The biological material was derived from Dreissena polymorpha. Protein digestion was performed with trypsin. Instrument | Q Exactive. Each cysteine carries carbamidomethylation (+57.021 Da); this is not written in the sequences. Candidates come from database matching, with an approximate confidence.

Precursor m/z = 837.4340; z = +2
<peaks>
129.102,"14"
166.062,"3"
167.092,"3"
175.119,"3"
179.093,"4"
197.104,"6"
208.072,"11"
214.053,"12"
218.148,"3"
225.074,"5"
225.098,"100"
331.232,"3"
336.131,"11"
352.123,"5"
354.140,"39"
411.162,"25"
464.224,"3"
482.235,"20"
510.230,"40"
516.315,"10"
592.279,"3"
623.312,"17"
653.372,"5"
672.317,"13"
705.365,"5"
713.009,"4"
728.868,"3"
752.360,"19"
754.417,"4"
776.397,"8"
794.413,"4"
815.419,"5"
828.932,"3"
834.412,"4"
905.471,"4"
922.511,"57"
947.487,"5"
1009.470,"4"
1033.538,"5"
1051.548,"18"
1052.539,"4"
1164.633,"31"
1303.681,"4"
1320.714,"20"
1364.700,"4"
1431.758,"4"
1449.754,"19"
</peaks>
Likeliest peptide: SHEGVIEPATHNALAK
Assignment confidence: 99%
Formula: C72H116N22O24 | Theoretical neutral mass: 1672.8533 Da | Precursor mass error: +0.1 ppm | Share of listed intensity explained: 83% | Bond coverage: 11 of 15 | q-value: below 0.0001 | Organism: Dreissena polymorpha | Measured neutral mass: 1672.853 Da | Order not fixed by the main ion series: S1-H2, P8-A9, N12-A13, A15-K16
Assignments: {"y1-18": 129.102, "a2": 197.104, "y2": 218.148, "b2": 225.098, "y3": 331.232, "b3-18": 336.131, "b3": 354.140, "b4": 411.162, "a5": 482.235, "b5": 510.230, "y5": 516.315, "internal PATHNA": 592.279, "b6": 623.312, "y6": 653.372, "b13(2+)": 672.317, "b14(2+)": 728.868, "b7": 752.360, "y7": 754.417, "y9-17": 905.471, "y9": 922.511, "y10-18": 1033.538, "y10": 1051.548, "y11": 1164.633, "y13-17": 1303.681, "y13": 1320.714, "y14-18": 1431.758, "y14": 1449.754}